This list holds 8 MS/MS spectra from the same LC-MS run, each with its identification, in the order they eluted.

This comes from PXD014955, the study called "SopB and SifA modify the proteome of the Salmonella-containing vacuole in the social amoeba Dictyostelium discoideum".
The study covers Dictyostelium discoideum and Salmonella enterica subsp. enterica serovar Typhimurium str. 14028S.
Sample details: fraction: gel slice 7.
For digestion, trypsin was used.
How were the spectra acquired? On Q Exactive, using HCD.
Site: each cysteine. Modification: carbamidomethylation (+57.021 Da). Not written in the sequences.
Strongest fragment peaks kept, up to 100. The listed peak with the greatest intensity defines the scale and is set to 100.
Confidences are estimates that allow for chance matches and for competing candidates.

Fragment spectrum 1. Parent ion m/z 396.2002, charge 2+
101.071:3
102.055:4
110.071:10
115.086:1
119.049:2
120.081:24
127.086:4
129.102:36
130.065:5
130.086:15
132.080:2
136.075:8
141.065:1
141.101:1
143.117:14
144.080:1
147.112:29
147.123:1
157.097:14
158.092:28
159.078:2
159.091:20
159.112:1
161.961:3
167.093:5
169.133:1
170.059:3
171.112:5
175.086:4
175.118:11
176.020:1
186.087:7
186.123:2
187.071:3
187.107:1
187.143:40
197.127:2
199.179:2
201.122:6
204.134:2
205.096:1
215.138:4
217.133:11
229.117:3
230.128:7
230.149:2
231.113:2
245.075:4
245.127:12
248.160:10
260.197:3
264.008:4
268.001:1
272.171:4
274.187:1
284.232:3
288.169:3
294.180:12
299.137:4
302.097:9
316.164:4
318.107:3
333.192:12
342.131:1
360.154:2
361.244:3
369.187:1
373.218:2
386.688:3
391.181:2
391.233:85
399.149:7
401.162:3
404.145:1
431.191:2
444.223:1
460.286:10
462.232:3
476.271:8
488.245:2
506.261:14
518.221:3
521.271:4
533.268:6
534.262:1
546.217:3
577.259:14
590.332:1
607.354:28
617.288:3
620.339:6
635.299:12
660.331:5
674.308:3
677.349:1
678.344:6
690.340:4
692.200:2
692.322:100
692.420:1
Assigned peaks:
mz,ion
147.11,y(1) +K
294.18,y(2) +F
391.23,y(3) +P
506.26,y(4) +D
635.30,y(5) +E
692.32,y(6) +G
157.10,b(2) +VG
401.16,b(4) +ED
130.09,y(1)-NH3
488.25,y(4)-H2O
617.29,y(5)-H2O
674.31,y(6)-H2O
129.10,a(2)
159.08,int. GE-CO
187.07,int. GE
217.13,int. PF-CO
245.08,int. ED
245.13,int. PF
302.10,int. GED
342.13,int. EDP
360.15,int. DPF
399.15,int. GEDP
102.06,Imm-E
120.08,Imm-F
Shortlist:
#1 VGEDPFK (confidence 99%)
Modified residues: none | Molecular formula: C36H54N8O12 | Calculated mass: 790.3861 Da | From protein: Ribosome biogenesis regulatory protein homolog (rrs1, Q869Q2)

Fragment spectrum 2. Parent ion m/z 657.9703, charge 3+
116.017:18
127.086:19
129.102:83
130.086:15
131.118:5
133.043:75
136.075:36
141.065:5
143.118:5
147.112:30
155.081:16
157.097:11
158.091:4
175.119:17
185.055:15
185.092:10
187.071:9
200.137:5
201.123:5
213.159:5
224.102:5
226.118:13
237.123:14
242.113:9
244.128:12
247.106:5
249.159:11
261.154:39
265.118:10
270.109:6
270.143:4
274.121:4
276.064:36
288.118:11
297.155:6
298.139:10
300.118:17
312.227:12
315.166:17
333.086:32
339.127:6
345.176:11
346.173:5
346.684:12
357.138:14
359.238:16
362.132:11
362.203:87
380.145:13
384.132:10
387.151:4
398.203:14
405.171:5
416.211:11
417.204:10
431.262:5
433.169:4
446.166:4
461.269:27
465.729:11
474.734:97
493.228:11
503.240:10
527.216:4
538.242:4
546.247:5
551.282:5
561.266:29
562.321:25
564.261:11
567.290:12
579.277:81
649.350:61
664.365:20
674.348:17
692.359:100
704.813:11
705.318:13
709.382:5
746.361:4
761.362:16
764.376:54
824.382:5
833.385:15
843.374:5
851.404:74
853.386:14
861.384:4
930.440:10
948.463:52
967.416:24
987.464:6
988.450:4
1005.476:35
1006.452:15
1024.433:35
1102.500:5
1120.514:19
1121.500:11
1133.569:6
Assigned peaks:
mz,ion
147.11,y(1) +K
261.15,y(2) +N
362.20,y(3) +T
461.27,y(4) +V
562.32,y(5) +T
649.35,y(6) +S
764.38,y(7) +D
851.40,y(8) +S
948.46,y(9) +P
474.73,y(9)²⁺
1005.48,y(10) +G
503.24,y(10)²⁺
1120.51,y(11) +D
200.14,b(2) +KA
315.17,b(3) +D
416.21,b(4) +T
579.28,b(5) +Y
692.36,b(6) +L
346.68,b(6)²⁺
967.42,b(8) +CD
1024.43,b(9) +G
1121.50,b(10) +P
129.10,y(1)-H2O
130.09,y(1)-NH3
244.13,y(2)-NH3
345.18,y(3)-NH3
746.36,y(7)-H2O
833.39,y(8)-H2O
417.20,y(8)-H2O²⁺
930.44,y(9)-H2O
465.73,y(9)-H2O²⁺
987.46,y(10)-H2O
988.45,y(10)-NH3
1102.50,y(11)-H2O
297.16,b(3)-H2O
298.14,b(3)-NH3
398.20,b(4)-H2O
561.27,b(5)-H2O
674.35,b(6)-H2O
551.28,a(5)
664.37,a(6)
127.09,int. GP-CO
155.08,int. GP
157.10,int. PS-CO
185.09,int. PS
187.07,int. AD
201.12,int. TV
224.10,int. GPS-H2O
237.12,int. TY-CO
242.11,int. GPS
247.11,int. TY-H2O
265.12,int. TY
270.11,int. DGP
274.12,int. LC
276.06,int. CD
288.12,int. ADT
300.12,int. PSD
333.09,int. CDG
357.14,int. DGPS
362.13,int. DTY-H2O
380.15,int. DTY
387.15,int. PSDS
446.17,int. LCDG
493.23,int. DTYL
133.04,Imm-C(cam)
136.08,Imm-Y
Shortlist:
#1 KADTYLCDGPSDSTVTNK (confidence 99%)
Modified residues: only the fixed ones | Molecular formula: C81H130N22O33S | Calculated mass: 1970.8891 Da | From protein: Pyruvate dehydrogenase E1 component subunit alpha, mitochondrial (pdhA, Q54C70)

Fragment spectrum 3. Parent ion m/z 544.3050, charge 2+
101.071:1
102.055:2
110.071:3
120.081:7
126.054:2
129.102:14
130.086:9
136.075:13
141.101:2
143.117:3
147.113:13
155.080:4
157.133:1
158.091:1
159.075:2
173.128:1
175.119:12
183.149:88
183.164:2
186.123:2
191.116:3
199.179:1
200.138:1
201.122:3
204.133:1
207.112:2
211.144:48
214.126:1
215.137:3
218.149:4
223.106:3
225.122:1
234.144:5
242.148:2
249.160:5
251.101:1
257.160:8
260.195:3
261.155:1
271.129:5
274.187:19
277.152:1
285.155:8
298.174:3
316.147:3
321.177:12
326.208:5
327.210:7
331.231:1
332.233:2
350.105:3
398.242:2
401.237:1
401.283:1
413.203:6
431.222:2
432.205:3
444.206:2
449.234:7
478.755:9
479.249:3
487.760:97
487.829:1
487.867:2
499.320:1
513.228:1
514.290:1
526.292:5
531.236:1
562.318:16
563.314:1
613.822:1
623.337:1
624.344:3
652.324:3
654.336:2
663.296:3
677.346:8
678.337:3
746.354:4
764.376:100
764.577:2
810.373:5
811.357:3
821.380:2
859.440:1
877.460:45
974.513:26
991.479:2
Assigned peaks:
mz,ion
147.11,y(1) +K
234.14,y(2) +S
321.18,y(3) +S
449.23,y(4) +Q
562.32,y(5) +I
677.35,y(6) +D
764.38,y(7) +S
877.46,y(8) +I
974.51,y(9) +P
487.76,y(9)²⁺
211.14,b(2) +IP
129.10,y(1)-H2O
130.09,y(1)-NH3
431.22,y(4)-H2O
432.21,y(4)-NH3
478.76,y(9)-H2O²⁺
479.25,y(9)-NH3²⁺
183.15,a(2)
173.13,int. IS-CO
201.12,int. IS
242.15,int. IQ
298.17,int. PIS
316.15,int. ISD
413.20,int. PISD
444.21,int. SDIQ
101.07,Imm-Q
Shortlist:
#1 IPISDIQSSK (confidence 99%)
Modified residues: none | Molecular formula: C47H82N12O17 | Calculated mass: 1086.5921 Da | From protein: Transmembrane protein (DDB_G0291057, Q54FA9)

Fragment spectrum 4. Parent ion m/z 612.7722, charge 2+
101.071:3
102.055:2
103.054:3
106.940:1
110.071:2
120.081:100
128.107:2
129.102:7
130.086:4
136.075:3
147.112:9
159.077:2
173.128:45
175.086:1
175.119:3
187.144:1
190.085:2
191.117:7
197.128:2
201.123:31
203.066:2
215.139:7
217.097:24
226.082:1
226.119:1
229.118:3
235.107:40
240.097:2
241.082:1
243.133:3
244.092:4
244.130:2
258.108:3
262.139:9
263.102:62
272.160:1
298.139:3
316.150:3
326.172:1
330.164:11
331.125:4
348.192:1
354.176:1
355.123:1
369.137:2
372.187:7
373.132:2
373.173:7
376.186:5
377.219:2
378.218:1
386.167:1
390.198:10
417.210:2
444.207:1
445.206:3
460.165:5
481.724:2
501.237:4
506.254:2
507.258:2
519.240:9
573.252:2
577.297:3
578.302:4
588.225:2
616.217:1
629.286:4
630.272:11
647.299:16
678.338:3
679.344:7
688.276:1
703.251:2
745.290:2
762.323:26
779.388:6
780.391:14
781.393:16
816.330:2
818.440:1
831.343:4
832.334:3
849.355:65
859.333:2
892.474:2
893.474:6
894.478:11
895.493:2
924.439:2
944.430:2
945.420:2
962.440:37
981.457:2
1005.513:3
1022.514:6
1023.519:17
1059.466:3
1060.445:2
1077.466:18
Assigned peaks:
mz,ion
147.11,y(1) +K
262.14,y(2) +D
390.20,y(3) +Q
519.24,y(4) +E
647.30,y(5) +Q
762.32,y(6) +D
849.36,y(7) +S
962.44,y(8) +L
481.72,y(8)²⁺
1077.47,y(9) +D
263.10,b(2) +FD
376.19,b(3) +L
129.10,y(1)-H2O
130.09,y(1)-NH3
244.13,y(2)-H2O
372.19,y(3)-H2O
373.17,y(3)-NH3
629.29,y(5)-H2O
630.27,y(5)-NH3
831.34,y(7)-H2O
832.33,y(7)-NH3
944.43,y(8)-H2O
945.42,y(8)-NH3
1059.47,y(9)-H2O
1060.45,y(9)-NH3
445.21,b(4)-H2O
235.11,a(2)
348.19,a(3)
173.13,int. LS-CO
201.12,int. LS
203.07,int. SD
229.12,int. DL
240.10,int. QE-H2O
244.09,int. DQ
258.11,int. QE
298.14,int. DLS-H2O
316.15,int. DLS
331.13,int. SDQ
355.12,int. DQE-H2O
373.13,int. DQE
386.17,int. QEQ
444.21,int. LSDQ
460.17,int. SDQE
101.07,Imm-Q
102.06,Imm-E
120.08,Imm-F
Shortlist:
#1 FDLSDQEQDK (confidence 99%)
Modified residues: none | Molecular formula: C51H77N13O22 | Calculated mass: 1223.5306 Da | From protein: Pyruvate dehydrogenase E1 component subunit beta, mitochondrial (pdhB, Q86HX0)

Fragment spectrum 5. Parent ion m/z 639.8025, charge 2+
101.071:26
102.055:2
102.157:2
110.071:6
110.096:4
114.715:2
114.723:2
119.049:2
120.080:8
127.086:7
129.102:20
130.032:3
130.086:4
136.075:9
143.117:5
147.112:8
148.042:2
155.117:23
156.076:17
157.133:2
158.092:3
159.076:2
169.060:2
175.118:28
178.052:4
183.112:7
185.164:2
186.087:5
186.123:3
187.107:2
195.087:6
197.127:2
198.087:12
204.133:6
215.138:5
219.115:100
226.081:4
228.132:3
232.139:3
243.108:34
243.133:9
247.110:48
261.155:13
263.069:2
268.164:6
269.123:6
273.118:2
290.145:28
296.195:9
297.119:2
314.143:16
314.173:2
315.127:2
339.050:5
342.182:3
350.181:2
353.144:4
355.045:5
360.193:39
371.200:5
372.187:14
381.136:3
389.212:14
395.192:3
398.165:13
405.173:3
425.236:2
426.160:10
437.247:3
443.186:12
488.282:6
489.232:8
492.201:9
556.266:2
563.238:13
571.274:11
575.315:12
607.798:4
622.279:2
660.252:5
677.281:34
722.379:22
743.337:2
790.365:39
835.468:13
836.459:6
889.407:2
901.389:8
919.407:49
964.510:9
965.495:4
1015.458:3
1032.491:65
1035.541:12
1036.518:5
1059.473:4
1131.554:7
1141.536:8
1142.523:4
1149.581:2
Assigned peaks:
mz,ion
175.12,y(1) +R
290.15,y(2) +D
405.17,y(3) +D
492.20,y(4) +S
563.24,y(5) +A
677.28,y(6) +N
790.37,y(7) +L
919.41,y(8) +E
1032.49,y(9) +L
1131.55,y(10) +V
247.11,b(2) +M[Oxidation]V
360.19,b(3) +L
489.23,b(4) +E
158.09,y(1)-NH3
273.12,y(2)-NH3
660.25,y(6)-NH3
901.39,y(8)-H2O
1015.46,y(9)-NH3
183.11,b(2)-CH4SO
296.20,b(3)-CH4SO
342.18,b(3)-H2O
425.24,b(4)-CH4SO
219.12,a(2)
607.80,precursor-CH4SO²⁺
159.08,int. AS
186.09,int. NA
215.14,int. LE-CO
228.13,int. LN
243.13,int. LE
102.06,Imm-E
Shortlist:
#1 M[Oxidation]VLELNASDDR (confidence 99%)
Modified residues: oxidation on M1 | Molecular formula: C51H87N15O21S | Calculated mass: 1277.5922 Da | From protein: Probable replication factor C subunit 5 (rfc5, Q54ST4)

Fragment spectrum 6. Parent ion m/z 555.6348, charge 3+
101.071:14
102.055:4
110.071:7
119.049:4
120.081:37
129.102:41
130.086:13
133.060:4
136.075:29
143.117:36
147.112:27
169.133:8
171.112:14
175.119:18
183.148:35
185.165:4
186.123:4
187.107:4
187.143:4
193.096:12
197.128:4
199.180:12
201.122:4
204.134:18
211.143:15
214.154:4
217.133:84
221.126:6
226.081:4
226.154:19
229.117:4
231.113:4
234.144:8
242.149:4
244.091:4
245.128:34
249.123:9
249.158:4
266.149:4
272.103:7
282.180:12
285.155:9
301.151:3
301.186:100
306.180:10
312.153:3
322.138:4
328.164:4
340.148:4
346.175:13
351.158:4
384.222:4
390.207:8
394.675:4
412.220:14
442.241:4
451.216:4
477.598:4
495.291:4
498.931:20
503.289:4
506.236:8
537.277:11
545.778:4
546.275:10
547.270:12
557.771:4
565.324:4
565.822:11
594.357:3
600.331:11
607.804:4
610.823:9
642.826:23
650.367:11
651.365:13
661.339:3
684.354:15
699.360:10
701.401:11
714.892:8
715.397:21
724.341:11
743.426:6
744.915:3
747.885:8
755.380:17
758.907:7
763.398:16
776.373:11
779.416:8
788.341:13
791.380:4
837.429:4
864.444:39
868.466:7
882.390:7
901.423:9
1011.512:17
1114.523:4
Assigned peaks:
mz,ion
175.12,y(1) +R
351.16,y(5)²⁺
788.34,y(6) +S
394.68,y(6)²⁺
901.42,y(7) +I
451.22,y(7)²⁺
1114.52,y(9) +NV
557.77,y(9)²⁺
642.83,y(11)²⁺ +AV
699.36,y(12)²⁺ +L
747.89,y(13)²⁺ +P
498.93,y(13)³⁺
171.11,b(2) +AV
724.34,y(6)-CH4SO
837.43,y(7)-CH4SO
610.82,y(11)-CH4SO²⁺
143.12,a(2)
101.07,Imm-Q
110.07,Imm-H
Shortlist:
#1 AVPLAVNVISHNM[Oxidation]QR (confidence 90%)
Modified residues: oxidation on M13 | Molecular formula: C71H121N23O21S | Calculated mass: 1663.8828 Da | From protein: Actin-related protein 3 (arpC, P42528)

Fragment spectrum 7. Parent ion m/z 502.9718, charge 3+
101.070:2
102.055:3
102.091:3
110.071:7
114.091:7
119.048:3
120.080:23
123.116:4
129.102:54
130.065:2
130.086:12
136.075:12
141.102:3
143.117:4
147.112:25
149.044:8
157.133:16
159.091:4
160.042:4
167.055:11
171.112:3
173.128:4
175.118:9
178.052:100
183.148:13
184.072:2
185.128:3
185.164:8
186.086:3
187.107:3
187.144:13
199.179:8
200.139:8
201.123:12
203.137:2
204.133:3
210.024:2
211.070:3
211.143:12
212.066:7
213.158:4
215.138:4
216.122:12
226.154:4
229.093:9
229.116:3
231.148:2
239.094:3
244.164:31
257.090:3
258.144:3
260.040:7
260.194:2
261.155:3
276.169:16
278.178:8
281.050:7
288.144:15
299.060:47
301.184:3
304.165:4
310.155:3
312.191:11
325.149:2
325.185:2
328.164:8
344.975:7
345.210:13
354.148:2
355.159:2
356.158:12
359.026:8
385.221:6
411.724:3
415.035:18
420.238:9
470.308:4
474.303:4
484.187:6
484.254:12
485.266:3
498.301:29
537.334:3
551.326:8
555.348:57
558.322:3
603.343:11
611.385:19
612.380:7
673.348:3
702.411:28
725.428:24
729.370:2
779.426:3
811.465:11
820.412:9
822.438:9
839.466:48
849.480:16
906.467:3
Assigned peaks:
mz,ion
147.11,y(1) +K
244.16,y(2) +P
345.21,y(3) +T
555.35,y(5) +PI
278.18,y(5)²⁺
385.22,b(3) +RVE
498.30,b(4) +L
611.39,b(5) +I
725.43,b(6) +N
839.47,b(7) +N
420.24,b(7)²⁺
129.10,y(1)-H2O
130.09,y(1)-NH3
226.15,y(2)-H2O
537.33,y(5)-H2O
120.08,b(2)-NH3²⁺
822.44,b(7)-NH3
411.72,b(7)-NH3²⁺
470.31,a(4)
312.19,int. PIT
325.19,int. NIP
102.06,Imm-E
Shortlist:
#1 RVELINNIPITPK (confidence 99%)
Modified residues: none | Molecular formula: C68H119N19O19 | Calculated mass: 1505.8930 Da | From protein: AB hydrolase-1 domain-containing protein (DDB_G0290427, Q54G24)

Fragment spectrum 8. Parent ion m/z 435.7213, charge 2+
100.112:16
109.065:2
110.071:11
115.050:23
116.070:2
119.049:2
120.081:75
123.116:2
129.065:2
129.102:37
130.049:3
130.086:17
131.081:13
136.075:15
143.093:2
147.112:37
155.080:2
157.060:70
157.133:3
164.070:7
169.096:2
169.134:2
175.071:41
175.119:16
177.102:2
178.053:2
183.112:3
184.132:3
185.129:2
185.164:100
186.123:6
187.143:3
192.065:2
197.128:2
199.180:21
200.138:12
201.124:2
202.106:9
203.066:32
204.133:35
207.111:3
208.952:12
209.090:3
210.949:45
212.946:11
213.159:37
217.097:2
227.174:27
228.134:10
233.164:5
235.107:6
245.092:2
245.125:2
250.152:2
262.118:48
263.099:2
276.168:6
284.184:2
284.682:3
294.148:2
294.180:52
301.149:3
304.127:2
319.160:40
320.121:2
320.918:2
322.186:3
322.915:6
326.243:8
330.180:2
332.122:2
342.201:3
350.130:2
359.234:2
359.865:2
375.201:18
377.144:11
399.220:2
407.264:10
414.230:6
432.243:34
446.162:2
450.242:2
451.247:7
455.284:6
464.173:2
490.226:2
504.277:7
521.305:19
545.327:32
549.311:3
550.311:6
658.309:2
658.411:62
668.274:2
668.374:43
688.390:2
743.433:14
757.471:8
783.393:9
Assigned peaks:
mz,ion
147.11,y(1) +K
294.18,y(2) +F
407.26,y(3) +I
521.31,y(4) +N
668.37,y(5) +F
783.39,y(6) +D
203.07,b(2) +SD
350.13,b(3) +F
464.17,b(4) +N
129.10,y(1)-H2O
130.09,y(1)-NH3
276.17,y(2)-H2O
504.28,y(4)-NH3
332.12,b(3)-H2O
446.16,b(4)-H2O
175.07,a(2)
375.20,int. FNI
377.14,int. DFN
490.23,int. DFNI
120.08,Imm-F
Shortlist:
#1 SDFNIFK (confidence 95%)
Modified residues: none | Molecular formula: C41H59N9O12 | Calculated mass: 869.4283 Da | From protein: ABC transporter G family member 1 (abcG1, Q55DW4)